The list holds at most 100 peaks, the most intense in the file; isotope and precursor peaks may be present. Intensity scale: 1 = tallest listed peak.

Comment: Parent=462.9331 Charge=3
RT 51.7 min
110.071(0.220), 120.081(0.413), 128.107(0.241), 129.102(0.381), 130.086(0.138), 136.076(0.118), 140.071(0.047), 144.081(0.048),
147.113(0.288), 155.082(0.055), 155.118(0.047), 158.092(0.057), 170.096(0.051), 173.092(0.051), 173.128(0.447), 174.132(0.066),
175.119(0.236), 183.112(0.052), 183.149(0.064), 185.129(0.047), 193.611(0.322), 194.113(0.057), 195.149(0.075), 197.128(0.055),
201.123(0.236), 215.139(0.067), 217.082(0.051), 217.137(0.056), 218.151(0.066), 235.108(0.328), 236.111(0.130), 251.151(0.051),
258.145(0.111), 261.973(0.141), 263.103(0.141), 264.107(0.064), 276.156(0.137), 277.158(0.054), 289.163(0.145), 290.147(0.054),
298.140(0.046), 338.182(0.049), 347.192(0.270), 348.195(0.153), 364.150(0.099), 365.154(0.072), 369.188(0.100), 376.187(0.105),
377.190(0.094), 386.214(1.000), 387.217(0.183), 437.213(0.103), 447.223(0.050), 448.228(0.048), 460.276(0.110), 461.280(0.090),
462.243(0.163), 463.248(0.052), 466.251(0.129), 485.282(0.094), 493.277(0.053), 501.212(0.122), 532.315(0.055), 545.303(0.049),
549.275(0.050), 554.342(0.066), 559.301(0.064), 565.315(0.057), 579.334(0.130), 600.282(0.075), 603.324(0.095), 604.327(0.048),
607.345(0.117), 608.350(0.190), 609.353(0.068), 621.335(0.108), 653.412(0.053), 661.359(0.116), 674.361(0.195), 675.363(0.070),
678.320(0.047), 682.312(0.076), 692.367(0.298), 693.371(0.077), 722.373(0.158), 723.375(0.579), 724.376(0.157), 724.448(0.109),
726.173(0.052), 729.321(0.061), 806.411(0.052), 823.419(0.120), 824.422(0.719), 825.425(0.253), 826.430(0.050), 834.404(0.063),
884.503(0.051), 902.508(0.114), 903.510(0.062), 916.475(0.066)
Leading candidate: EILHQAPLVPGGR
Est. probability: 99%
Modified residues: none
Formula: C62H103N19O17
Precursor mass error: -0.3 ppm
Matched intensity: 27%
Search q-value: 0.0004
Measured neutral mass: 1385.777 Da
Residues whose order the peaks leave open: E1-H4, P7-L8
What each peak is:
  110.071 immonium H
  158.092 y1-NH3
  175.119 y1
  193.611 y4++
  194.113 y4++ isotope
  215.139 a2
  289.163 y3
  369.188 y4-NH3
  386.214 y4
  387.217 y4 isotope
  485.282 y5
  493.277 b4
  603.324 b5-H2O
  604.327 b5-H2O isotope
  621.335 b5
  674.361 b6-H2O
  675.363 b6-H2O isotope
  692.367 b6
  693.371 b6 isotope
  884.503 b8-H2O
  902.508 b8
  903.510 b8 isotope

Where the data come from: Proteolysis was carried out with trypsin. Instrument: Orbitrap Exploris 480; fragmentation: HCD.